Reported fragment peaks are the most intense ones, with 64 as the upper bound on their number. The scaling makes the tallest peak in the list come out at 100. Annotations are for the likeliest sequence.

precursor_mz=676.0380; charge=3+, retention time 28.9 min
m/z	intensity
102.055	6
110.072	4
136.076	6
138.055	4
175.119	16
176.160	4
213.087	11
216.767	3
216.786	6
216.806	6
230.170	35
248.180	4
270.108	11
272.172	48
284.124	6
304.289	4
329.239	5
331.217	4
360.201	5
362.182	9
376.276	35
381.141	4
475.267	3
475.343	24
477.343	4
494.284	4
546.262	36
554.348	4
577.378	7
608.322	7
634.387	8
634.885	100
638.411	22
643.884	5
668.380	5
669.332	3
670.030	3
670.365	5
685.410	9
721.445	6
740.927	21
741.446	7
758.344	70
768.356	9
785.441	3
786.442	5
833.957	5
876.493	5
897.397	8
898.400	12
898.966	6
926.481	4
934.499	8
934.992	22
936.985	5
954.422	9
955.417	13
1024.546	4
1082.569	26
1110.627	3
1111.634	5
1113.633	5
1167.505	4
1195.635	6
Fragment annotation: immonium E at 102.055 | y1 at 175.119 | tag ion at 230.170 | int PDG at 270.108 | y3 at 360.201 | y5 at 546.262 | b3 at 554.348 | b6(2+) at 577.378 | b7(2+) at 634.885 | precursor-18(3+) at 670.030 | precursor-17(3+) at 670.365 | b9(2+) at 740.927 | y7 at 758.344 | b11(2+) at 833.957 | b13(2+) at 926.481
Candidate: [TMT6plex]-PLNIK[TMT6plex]EDPDGENAR [moderate, 65%]
Observed mass: 2025.092 Da

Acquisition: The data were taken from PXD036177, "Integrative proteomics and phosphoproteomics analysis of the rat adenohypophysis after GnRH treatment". Taxonomy: Rattus norvegicus. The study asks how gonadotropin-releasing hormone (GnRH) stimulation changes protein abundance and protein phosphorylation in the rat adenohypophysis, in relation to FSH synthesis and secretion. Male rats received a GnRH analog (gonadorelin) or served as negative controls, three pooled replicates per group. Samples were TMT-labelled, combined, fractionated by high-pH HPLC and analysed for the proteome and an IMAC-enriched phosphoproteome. Sample conditions: material: adenohypophysis; multiplexed conditions: negative control and GnRH (gonadorelin) treated. The peptides come from proteins digested with trypsin. Recorded with HCD fragmentation (instrument: Q Exactive HF).